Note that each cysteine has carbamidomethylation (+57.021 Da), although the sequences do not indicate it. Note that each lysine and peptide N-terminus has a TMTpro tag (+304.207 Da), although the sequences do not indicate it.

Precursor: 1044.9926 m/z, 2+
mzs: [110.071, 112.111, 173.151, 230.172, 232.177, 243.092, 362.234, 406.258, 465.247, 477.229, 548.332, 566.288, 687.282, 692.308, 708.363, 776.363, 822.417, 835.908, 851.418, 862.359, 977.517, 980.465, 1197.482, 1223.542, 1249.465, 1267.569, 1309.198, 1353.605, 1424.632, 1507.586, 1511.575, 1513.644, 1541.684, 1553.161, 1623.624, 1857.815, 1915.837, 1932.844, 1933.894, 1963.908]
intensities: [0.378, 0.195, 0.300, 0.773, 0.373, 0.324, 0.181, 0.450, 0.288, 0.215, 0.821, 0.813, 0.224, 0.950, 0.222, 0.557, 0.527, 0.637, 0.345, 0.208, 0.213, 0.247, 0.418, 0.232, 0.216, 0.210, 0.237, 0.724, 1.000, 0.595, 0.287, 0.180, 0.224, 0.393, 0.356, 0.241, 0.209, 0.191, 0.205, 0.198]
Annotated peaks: 548.332 = y2 | 708.363 = y3 | 1424.632 = y10 | 406.258 = b1 | 566.288 = b2 | 851.418 = b5 | 980.465 = b6 | 1267.569 = b9
Proposed peptides:
#1 TCVADESAENCD[Dehydrated]K: 90%
Calculated monoisotopic mass: 2087.9749 Da
Mass error: -2.0 ppm
Explained intensity: 27%
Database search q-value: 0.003
Residues whose order the peaks leave open: A4-D5, S7-E9, D12-K13

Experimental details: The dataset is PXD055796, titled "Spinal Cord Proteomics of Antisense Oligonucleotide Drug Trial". The sample was taken from Homo sapiens. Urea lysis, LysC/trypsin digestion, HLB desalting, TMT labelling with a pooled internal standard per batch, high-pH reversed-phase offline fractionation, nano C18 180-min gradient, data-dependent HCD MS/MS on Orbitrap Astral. Peptides were produced with trypsin as the protease. Fragmentation was carried out by HCD, with Orbitrap Astral as the instrument.